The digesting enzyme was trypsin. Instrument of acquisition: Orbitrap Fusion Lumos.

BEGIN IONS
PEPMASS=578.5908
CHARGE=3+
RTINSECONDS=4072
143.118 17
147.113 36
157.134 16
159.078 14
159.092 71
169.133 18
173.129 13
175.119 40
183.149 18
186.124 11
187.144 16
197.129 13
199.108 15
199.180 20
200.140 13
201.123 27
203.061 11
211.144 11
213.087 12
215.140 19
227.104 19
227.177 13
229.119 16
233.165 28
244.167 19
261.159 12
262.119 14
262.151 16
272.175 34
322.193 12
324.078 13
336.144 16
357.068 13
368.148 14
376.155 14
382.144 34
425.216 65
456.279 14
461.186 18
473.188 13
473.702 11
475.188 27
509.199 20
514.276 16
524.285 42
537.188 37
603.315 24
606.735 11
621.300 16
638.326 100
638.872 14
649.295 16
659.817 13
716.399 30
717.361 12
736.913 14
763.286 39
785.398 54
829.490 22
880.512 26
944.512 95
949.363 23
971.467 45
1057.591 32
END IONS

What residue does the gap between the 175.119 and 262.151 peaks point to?
The spacing comes out at 87.032. That corresponds to serine (S), residue mass 87.032.

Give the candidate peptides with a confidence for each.
M[Oxidation]DHHPEWFNVYSR, probable

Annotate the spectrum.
[(159.092, "W immonium"), (175.119, "y1"), (262.151, "y2"), (382.144, "b6++"), (425.216, "y3"), (473.188, "b4-CH4SO"), (475.188, "b7++"), (524.285, "y4"), (537.188, "b4"), (621.300, "y5-NH3"), (638.326, "y5"), (763.286, "b6"), (785.398, "y6"), (949.363, "b7"), (971.467, "y7")]